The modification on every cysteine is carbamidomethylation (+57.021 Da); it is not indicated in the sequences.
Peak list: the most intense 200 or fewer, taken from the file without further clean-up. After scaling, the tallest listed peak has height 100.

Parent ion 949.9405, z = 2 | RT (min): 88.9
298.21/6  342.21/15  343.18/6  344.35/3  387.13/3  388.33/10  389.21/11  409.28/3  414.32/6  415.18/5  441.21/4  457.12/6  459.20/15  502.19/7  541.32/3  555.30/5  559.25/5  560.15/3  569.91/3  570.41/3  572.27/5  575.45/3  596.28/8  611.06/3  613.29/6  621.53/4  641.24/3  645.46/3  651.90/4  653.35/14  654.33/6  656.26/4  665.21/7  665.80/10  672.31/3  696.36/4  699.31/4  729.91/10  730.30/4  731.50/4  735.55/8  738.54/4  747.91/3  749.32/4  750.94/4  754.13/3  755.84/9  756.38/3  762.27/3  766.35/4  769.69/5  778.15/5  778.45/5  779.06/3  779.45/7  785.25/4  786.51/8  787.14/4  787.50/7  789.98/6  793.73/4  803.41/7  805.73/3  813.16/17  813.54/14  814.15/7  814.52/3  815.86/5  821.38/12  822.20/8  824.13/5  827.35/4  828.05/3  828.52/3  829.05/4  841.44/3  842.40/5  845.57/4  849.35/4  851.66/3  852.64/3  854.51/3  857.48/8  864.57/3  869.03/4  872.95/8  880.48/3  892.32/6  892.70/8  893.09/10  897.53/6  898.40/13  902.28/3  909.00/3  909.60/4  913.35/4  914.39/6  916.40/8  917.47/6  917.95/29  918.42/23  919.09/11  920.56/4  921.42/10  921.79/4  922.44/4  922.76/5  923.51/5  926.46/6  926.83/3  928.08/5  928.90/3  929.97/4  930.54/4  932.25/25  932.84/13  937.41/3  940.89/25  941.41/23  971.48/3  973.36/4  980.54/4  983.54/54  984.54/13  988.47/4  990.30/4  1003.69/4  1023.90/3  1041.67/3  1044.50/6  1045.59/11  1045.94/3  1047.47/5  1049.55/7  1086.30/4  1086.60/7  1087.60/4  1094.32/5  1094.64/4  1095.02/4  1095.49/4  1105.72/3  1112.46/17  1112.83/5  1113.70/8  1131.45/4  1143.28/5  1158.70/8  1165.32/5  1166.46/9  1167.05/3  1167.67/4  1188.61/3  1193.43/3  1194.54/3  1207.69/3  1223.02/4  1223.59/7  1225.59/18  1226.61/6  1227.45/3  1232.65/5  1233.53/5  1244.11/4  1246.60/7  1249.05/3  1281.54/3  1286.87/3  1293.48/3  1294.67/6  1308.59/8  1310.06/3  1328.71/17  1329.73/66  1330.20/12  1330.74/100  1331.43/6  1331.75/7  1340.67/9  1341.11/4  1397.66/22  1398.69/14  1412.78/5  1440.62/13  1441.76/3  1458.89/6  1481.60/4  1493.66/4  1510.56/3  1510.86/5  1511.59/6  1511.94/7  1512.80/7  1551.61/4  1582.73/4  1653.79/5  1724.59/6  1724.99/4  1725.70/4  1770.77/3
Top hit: DAAMLGDLEGLCGHAAAAR
Confidence: 99%
Mods: only the fixed ones | Molecular formula: C77H127N25O27S2 | Mass error: -5.8 ppm | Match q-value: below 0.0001 | Precursor neutral mass: 1897.866 Da | Residues the ladder does not order: A18-R19
Annotation:
y4+	388.33
y5+	459.20
y6+	596.28
y7+	653.35
y8+	813.54
y9+	926.46
y10+	983.54
y11+	1112.46
y12+	1225.59
y13+	1340.67
y14+	1397.66
y15++	755.84
y16++	821.38
y18++	892.70
b4+	389.21
b5+	502.19
b6+	559.25
b9+	916.40
b10+	973.36
b11+	1086.60
b12+	1246.60
b14+	1440.62
b15+	1511.59
b16+	1582.73
b17+	1653.79
b6-H2O+	541.32
b7-H2O+	656.26
b9-H2O+	898.40
precursor-H2O++	940.89
y7+ isotope	654.33
b9+ isotope	917.47
y10+ isotope	984.54
b11+ isotope	1087.60
y12+ isotope	1226.61
y14+ isotope	1398.69
b14+ isotope	1441.76

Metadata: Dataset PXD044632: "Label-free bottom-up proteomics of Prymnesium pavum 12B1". organism=Prymnesium parvum. The digesting enzyme was trypsin. Instrument = Orbitrap Fusion; fragmentation = CID. Fragment tolerance: 0.5 m/z.